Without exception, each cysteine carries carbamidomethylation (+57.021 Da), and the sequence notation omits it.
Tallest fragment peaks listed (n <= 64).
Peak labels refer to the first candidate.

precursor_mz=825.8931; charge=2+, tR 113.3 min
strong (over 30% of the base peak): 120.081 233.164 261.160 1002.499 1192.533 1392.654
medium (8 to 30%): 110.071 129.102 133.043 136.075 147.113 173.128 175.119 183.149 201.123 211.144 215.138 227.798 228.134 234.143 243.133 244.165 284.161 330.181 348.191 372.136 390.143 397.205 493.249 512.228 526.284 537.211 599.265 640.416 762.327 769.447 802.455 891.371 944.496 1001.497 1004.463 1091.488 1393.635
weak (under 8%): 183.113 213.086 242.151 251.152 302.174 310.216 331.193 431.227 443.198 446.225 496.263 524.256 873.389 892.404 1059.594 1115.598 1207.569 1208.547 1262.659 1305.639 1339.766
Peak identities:
147.11,y1
244.17,y2
331.19,y3
446.23,y4
1001.50,y9
390.14,b3
537.21,b4
129.10,y1-H2O
372.14,b3-H2O
133.04,a1
443.20,int. PMDV
120.08,imm(F)
Candidates, best first:
1. CTQFIPMDVIDSPK [90%]
Mods: only the fixed ones | Molecular formula: C72H115N17O23S2 | Share of listed intensity explained: 24% | Organism: Mus musculus | Order not shown by the fragments: C1-Q3, P6-I10

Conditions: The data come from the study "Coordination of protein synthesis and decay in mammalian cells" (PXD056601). Sample species: Mus musculus. The protease used was trypsin. The instrument in this experiment was Orbitrap Exploris 480; ions were fragmented by HCD.